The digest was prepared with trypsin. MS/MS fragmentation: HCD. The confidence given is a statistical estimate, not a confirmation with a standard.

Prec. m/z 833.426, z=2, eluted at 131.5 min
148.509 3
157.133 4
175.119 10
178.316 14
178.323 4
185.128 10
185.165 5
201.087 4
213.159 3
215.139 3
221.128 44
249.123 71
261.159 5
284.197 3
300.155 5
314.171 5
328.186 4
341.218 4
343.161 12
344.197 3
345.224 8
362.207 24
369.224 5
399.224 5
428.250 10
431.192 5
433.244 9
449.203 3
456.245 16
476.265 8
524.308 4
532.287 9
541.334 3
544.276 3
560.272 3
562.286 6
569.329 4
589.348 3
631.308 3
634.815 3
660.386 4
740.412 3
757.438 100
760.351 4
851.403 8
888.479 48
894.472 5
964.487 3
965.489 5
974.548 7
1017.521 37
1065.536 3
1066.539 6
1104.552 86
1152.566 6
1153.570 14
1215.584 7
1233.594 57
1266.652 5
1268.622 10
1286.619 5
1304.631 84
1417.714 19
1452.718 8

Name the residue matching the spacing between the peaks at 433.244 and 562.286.
The match is glutamate (E): gap 129.042, residue mass 129.043.

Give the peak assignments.
175.119 is y1, 345.224 is y3, 476.265 is y4, 589.348 is y5, 660.386 is y6, 757.438 is y7, 888.479 is y8, 1017.521 is y9, 1104.552 is y10, 1233.594 is y11, 1304.631 is y12, 1417.714 is y13, 249.123 is b2, 362.207 is b3, 433.244 is b4, 562.286 is b5, 740.412 is y7-NH3, 1215.584 is y11-H2O, 1286.619 is y12-H2O, 344.197 is b3-H2O, 544.276 is b5-H2O, 631.308 is b6-H2O, 760.351 is b7-H2O, 221.128 is a2, 157.133 is internal IA-CO, 185.128 is internal IA, 201.087 is internal AE, 261.159 is internal FI, 314.171 is internal IAE

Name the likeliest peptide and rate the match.
#1 TFIAESEMPALMGLR | 0.90